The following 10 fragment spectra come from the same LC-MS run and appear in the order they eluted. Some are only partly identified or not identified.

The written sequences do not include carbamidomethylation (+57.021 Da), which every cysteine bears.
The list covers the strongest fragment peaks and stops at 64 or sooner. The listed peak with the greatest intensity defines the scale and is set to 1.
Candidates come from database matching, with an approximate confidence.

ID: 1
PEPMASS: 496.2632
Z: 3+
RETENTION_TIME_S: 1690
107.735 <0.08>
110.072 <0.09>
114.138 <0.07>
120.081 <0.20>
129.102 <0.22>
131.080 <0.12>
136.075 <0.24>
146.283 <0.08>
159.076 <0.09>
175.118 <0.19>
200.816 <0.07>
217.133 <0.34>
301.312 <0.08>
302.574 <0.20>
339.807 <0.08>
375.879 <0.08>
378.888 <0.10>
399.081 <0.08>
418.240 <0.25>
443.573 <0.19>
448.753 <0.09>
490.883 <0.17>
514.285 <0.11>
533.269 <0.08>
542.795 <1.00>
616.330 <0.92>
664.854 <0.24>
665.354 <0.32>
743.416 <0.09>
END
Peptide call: ASPFGGARPIDTAAR 0.99
Ions assigned:
| m/z | ion |
|---|---|
| 542.795 | y11 2+ |
| 616.330 | y12 2+ |
| 665.354 | y13 2+ 13C |
| 418.240 | y4 |
| 664.854 | y13 2+ |
| 120.081 | F immonium |
| 443.573 | y13 3+ |
| 175.118 | y1 |
| 131.080 | a2 |
| 514.285 | y10 2+ |
| 159.076 | b2 |
| 533.269 | y5 |

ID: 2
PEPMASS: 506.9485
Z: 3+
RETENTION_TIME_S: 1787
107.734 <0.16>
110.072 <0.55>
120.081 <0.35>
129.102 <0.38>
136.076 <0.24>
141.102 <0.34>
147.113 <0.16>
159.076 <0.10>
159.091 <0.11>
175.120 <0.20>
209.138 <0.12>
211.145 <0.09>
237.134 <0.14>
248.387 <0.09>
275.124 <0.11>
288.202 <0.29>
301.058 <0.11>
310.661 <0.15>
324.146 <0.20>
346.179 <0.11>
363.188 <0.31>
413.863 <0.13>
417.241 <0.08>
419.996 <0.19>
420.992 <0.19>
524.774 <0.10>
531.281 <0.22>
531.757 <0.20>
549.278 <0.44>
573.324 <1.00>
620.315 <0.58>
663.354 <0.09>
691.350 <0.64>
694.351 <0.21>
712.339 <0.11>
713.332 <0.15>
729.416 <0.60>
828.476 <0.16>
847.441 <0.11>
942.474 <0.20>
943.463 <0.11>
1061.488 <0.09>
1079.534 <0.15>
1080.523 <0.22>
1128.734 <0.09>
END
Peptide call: HVSPAGAAVGVPLSEK 0.99
Ions assigned:
| m/z | ion |
|---|---|
| 573.324 | y5 |
| 691.350 | b8 |
| 729.416 | y7 |
| 620.315 | b7 |
| 110.072 | H immonium |
| 549.278 | b6 |
| 129.102 | y1-H2O |
| 363.188 | y3 |
| 828.476 | y8 |
| 147.113 | y1 |
| 310.661 | b7 2+ |
| 237.134 | b2 |
| 209.138 | a2 |
| 346.179 | b8 2+ |
| 847.441 | b10 |
| 663.354 | a8 |
| 211.145 | internal PL |

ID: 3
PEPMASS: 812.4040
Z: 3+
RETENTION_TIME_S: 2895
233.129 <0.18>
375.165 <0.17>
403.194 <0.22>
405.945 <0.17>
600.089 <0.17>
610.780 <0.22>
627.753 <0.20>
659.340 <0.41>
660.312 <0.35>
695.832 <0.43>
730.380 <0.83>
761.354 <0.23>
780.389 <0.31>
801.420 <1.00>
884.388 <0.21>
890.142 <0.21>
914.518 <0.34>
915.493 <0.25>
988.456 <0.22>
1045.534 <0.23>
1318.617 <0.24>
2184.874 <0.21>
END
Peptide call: VKADRDESSPYAAMLAAQDVAAR 0.90
Ions assigned:
| m/z | ion |
|---|---|
| 801.420 | y8 |
| 730.380 | y7 |
| 695.832 | b13 2+ |
| 659.340 | y6 |
| 660.312 | b12 2+ |
| 914.518 | y9 |
| 761.354 | b14 2+ |
| 1045.534 | y10 |
| 403.194 | internal PYAA |
| 988.456 | b9 |

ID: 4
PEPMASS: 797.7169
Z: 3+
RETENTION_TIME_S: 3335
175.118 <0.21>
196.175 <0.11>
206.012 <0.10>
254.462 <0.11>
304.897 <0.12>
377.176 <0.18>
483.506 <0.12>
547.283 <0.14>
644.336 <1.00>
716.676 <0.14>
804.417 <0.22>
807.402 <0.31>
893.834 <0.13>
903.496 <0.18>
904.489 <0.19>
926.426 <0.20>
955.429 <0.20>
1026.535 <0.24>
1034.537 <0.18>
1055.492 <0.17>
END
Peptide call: KDLYGNIVMSGGTTM[+15.9949]YPGISDR 0.85
Ions assigned:
| m/z | ion |
|---|---|
| 644.336 | y6 |
| 807.402 | y7 |
| 804.417 | b7 |
| 175.118 | y1 |
| 377.176 | y3 |
| 903.496 | b8 |
| 1034.537 | b9 |
| 1055.492 | y9 |
| 547.283 | y5 |
| 716.676 | y20 3+ |

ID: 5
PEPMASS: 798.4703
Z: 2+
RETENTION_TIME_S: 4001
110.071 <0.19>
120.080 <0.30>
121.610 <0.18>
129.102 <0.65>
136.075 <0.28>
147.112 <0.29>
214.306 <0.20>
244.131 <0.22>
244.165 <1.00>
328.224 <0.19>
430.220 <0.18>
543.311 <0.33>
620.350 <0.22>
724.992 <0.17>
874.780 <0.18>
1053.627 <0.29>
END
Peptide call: VSDKIQLIDNLLPK 0.90
Ions assigned:
| m/z | ion |
|---|---|
| 244.165 | y2 |
| 129.102 | y1-H2O |
| 543.311 | b5 |
| 147.112 | y1 |
| 1053.627 | y9 |
| 620.350 | b11 2+ |
| 244.131 | internal DK |

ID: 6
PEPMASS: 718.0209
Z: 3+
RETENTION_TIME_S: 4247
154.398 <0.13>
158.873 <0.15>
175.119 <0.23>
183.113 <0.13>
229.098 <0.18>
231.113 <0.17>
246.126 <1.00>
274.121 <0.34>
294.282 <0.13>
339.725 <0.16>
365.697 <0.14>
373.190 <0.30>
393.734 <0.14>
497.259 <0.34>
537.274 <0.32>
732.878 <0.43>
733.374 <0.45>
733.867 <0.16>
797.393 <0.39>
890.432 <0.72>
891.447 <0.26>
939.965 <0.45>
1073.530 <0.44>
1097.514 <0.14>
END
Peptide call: CLVWEGSVLDSEEGIRFR 0.90
Ions assigned:
| m/z | ion |
|---|---|
| 246.126 | a2 |
| 890.432 | y15 2+ |
| 939.965 | y16 2+ |
| 733.374 | y13 2+ 13C |
| 732.878 | y13 2+ |
| 797.393 | y14 2+ |
| 497.259 | y8 2+ |
| 274.121 | b2 |
| 373.190 | b3 |
| 175.119 | y1 |

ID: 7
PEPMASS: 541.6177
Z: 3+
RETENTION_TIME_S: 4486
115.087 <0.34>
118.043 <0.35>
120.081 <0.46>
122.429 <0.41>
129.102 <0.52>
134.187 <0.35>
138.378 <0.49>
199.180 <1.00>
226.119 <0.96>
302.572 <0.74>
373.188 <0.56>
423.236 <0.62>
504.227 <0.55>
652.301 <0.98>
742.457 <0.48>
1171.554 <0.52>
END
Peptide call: IIPQFMLQGGDFTR 0.60
Ions assigned:
| m/z | ion |
|---|---|
| 199.180 | a2 |
| 652.301 | y6 |
| 226.119 | internal PQ |
| 423.236 | y3 |
| 373.188 | internal PQF |
| 504.227 | y9-NH3 2+ |
| 1171.554 | y10 |
| 120.081 | F immonium |

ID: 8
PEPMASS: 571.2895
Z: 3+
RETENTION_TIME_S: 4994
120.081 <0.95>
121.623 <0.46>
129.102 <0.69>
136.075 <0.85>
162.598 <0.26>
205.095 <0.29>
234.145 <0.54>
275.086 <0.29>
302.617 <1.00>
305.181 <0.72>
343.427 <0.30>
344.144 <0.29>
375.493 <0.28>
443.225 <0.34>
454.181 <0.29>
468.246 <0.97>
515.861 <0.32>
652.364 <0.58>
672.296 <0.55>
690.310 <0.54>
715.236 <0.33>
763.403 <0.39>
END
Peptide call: QAFIDDLEQALYASK 0.90
Ions assigned:
| m/z | ion |
|---|---|
| 468.246 | y4 |
| 120.081 | F immonium |
| 136.075 | Y immonium |
| 305.181 | y3 |
| 129.102 | y1-H2O |
| 652.364 | y6 |
| 672.296 | b6-H2O |
| 690.310 | b6 |
| 234.145 | y2 |
| 763.403 | y7-NH3 |
| 443.225 | b4-NH3 |
| 344.144 | internal IDD |

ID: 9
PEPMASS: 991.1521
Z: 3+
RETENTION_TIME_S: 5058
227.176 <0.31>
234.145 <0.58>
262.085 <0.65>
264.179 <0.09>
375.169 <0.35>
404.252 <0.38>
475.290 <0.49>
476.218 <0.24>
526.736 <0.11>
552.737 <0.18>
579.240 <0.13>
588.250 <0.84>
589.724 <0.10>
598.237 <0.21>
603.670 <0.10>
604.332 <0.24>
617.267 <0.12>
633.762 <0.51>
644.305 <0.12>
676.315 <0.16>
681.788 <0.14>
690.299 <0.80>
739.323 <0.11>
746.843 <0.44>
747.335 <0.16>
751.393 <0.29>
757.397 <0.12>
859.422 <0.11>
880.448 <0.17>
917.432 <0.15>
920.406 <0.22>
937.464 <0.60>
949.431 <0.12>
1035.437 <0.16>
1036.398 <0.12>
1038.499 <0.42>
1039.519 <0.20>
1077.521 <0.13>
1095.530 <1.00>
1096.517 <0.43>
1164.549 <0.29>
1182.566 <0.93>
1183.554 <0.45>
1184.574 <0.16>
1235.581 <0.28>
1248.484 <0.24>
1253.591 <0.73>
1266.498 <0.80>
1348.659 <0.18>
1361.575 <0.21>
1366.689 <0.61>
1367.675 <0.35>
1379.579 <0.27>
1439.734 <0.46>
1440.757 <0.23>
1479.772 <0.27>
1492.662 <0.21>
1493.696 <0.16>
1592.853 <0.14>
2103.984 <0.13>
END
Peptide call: NM[+15.9949]ITGTSQADCAILIIASGTGEFEAGISK 0.99
Ions assigned:
| m/z | ion |
|---|---|
| 1095.530 | y11 |
| 1182.566 | y12 |
| 1266.498 | b12 |
| 1253.591 | y13 |
| 262.085 | b2 |
| 1366.689 | y14 |
| 937.464 | y9 |
| 234.145 | y2 |
| 475.290 | y5 |
| 1038.499 | y10 |
| 404.252 | y4 |
| 375.169 | b3 |
| 227.176 | internal IL |
| 1164.549 | y12-H2O |
| 751.393 | y7 |
| 1235.581 | y13-H2O |
| 1479.772 | y15 |
| 1379.579 | b13 |
| 476.218 | b4 |
| 1248.484 | b12-H2O |
| 604.332 | y6 |
| 920.406 | b9 |
| 1492.662 | b14 |
| 1361.575 | b13-H2O |
| 1348.659 | y14-H2O |
| 880.448 | y8 |
| 1035.437 | b10 |
| 1592.853 | y16 |
| 1077.521 | y11-H2O |
| 617.267 | b6-NH3 |

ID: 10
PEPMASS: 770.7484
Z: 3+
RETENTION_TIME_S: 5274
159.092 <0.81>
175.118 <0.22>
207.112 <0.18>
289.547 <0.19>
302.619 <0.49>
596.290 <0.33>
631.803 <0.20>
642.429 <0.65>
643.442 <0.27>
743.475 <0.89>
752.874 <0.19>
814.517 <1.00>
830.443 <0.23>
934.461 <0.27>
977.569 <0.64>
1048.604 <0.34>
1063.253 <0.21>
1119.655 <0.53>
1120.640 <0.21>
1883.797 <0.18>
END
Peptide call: YGITNGLTNWAAAYATGLLLAR 0.90
Ions assigned:
| m/z | ion |
|---|---|
| 814.517 | y8 |
| 743.475 | y7 |
| 159.092 | W immonium |
| 642.429 | y6 |
| 977.569 | y9 |
| 1119.655 | y11 |
| 1048.604 | y10 |
| 934.461 | b9 |
| 175.118 | y1 |

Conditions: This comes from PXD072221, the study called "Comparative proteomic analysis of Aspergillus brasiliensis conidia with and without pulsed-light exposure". The sample material stems from Aspergillus brasiliensis CBS 101740. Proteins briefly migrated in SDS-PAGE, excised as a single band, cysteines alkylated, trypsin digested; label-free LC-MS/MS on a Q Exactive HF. Sample details: strain: CBS 101740; material: conidia; treatment: pulsed light; dose: 1.24 J/cm2. Proteins were proteolysed with trypsin. Instrument | Q Exactive HF.